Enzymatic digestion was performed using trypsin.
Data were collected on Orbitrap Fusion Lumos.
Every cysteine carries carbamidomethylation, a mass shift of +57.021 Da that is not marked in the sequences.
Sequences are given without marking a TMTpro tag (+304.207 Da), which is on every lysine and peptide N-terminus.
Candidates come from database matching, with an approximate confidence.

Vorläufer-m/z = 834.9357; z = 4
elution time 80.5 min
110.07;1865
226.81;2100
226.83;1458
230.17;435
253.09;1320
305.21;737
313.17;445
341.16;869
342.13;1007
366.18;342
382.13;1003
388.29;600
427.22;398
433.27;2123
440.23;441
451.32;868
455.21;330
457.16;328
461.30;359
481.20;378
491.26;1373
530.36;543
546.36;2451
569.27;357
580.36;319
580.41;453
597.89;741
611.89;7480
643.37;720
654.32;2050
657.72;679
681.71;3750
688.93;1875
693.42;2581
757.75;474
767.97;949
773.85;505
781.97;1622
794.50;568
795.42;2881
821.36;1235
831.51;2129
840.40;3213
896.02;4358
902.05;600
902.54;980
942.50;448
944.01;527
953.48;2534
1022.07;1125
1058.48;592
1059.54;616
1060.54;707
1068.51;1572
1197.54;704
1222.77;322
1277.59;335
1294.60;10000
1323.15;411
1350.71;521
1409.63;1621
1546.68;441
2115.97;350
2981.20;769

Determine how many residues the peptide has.
The peptide is 22 residues long.

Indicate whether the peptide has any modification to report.
No, there is none to report.

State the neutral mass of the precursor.
The calculation (m/z − 1.00728) × 4 returns 3335.714 Da.

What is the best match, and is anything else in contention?
QIFPKPGWVEHDPEDIWYSTQR, almost certain

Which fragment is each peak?
y10+ 1294.60, b5++ 611.89, b10++ 896.02, b12+++ 681.71, y6+ 840.40, b15+++ 795.42, b3+ 693.42, y7+ 953.48, b2+ 546.36, b9++ 831.51, b1+ 433.27, y5+ 654.32, b7++ 688.93, Imm-H 110.07, b8++ 781.97, y11+ 1409.63, y8+ 1068.51, y4+ 491.26, internal HD 253.09, b12++ 1022.07, internal DPE 342.13, internal EHD 382.13, internal PGW 341.16, cleaved tag 305.21, b11+++ 643.37, y9+ 1197.54, internal PK 530.36, y12++ 773.85, y12+ 1546.68, internal PGWV 440.23, internal VEHD 481.20, internal PGWVE 569.27, internal VEH 366.18, internal PEDI 455.21, internal DPED 457.16, b5+ 1222.77

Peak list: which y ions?
y4, y5, y6, y7, y8, y9, y10, y11 and y12.

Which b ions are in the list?
b1, b2, b3, b5, b7, b8, b9, b10, b11, b12 and b15.

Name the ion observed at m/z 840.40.
mz=840.40; ion=y6+; description=the last 6 residues (WYSTQR), charge 1+